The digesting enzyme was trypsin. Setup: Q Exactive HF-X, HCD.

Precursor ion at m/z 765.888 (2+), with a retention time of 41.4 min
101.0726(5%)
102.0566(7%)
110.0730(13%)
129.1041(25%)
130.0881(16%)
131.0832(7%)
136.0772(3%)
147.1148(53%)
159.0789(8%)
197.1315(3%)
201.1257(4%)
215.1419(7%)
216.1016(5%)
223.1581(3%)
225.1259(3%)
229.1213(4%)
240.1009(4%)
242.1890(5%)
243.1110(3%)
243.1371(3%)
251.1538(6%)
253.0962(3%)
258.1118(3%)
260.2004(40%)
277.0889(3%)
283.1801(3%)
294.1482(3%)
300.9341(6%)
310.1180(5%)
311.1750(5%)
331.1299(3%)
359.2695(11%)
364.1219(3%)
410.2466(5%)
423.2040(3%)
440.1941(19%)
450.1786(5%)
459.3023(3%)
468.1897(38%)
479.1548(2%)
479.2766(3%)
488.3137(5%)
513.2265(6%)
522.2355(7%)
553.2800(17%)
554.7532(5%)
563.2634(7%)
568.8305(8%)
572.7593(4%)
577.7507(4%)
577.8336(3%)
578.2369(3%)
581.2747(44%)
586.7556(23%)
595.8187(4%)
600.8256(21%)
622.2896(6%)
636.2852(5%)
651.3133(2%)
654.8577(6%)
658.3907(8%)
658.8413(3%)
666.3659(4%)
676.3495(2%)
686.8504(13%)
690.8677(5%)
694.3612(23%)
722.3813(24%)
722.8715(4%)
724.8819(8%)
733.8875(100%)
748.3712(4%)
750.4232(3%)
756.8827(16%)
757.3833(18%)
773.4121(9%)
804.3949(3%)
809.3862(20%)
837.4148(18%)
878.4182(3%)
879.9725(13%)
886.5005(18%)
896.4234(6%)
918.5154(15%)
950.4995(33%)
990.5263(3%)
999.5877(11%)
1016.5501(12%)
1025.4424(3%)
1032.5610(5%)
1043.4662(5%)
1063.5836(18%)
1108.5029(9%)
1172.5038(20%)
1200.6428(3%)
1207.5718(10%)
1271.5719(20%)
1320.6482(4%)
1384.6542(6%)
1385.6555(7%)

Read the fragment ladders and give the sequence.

Precursor m/z 765.888 at 2+ works out to 1529.761 Da neutral mass.

Here is the y series, read from the C-terminus and starting from water plus a proton (19.018):
y1 147.1148: +128.0970 = K
y2 260.2004: +113.0856 = L/I
y3 359.2695: +99.0691 = V
y4 488.3137: +129.0442 = E
y6 722.3813: +234.0676 = maybe M(+15.99) + S; order not shown
y7 837.4148: +115.0335 = D
y8 950.4995: +113.0847 = L/I
y9 1063.5836: +113.0841 = L/I
y10 1200.6428: +137.0592 = H
From the end of the y ladder to the whole peptide (MH+): 330.13 = a gap (residues unknown)

Reading the b ions from the N-terminus, with a proton (1.007) as the start:
b2 159.0789: +158.0716 = maybe A + S, or G + T; order not shown
b3 216.1016: +57.0227 = G
b4 331.1299: +115.0283 = D
b5 468.1897: +137.0598 = H
b6 581.2747: +113.0850 = L/I
b7 694.3612: +113.0865 = L/I
b8 809.3862: +115.0250 = D
b9 896.4234: +87.0372 = S
b10 1043.4662: +147.0428 = M(+15.99)
b11 1172.5038: +129.0376 = E
b12 1271.5719: +99.0681 = V
b13 1384.6542: +113.0823 = L/I
(MH+ - H2O) less the final b ion: 128.10 = K

From these steps alone: <158.0716>GDHLLDSM[Oxidation]EVLK. Mass does not tell L from I, so L stands for either.

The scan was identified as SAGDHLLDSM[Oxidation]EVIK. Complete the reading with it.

The gap of 158.0716 is SA, calculated 158.069.
Peptide mass: 1529.740 Da (calculated).

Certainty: near certain, 99%
Fragment annotation:
102.0566 imm(E)
110.0730 imm(H)
129.1041 y1-H2O
130.0881 y1-NH3
131.0832 a2
147.1148 y1
159.0789 b2
201.1257 internal LD-CO
216.1016 b3
223.1581 internal HL-CO
229.1213 internal LD
242.1890 y2-H2O
251.1538 internal HL
253.0962 internal DH
260.2004 y2
277.0889 internal M[Oxidation]E
310.1180 internal GDH
331.1299 b4
359.2695 y3
364.1219 internal SM[Oxidation]E
423.2040 internal GDHL
440.1941 a5
450.1786 b5-H2O
468.1897 b5
488.3137 y4
513.2265 b10-H2O++
522.2355 b10++
553.2800 a6
563.2634 b6-H2O
568.8305 y10-CH4SO++
577.7507 b11-H2O++
581.2747 b6
586.7556 b11++
600.8256 y10++
636.2852 b12++
666.3659 a7
676.3495 b7-H2O
686.8504 y12++
694.3612 b7
722.3813 y6
733.8875 prec-CH4SO++
756.8827 prec-H2O++
757.3833 prec-H2O++ isotope
773.4121 y7-CH4SO
809.3862 b8
837.4148 y7
878.4182 b9-H2O
886.5005 y8-CH4SO
896.4234 b9
950.4995 y8
999.5877 y9-CH4SO
1025.4424 b10-H2O
1043.4662 b10
1063.5836 y9
1108.5029 b11-CH4SO
1172.5038 b11
1200.6428 y10
1207.5718 b12-CH4SO
1271.5719 b12
1384.6542 b13
1385.6555 b13 isotope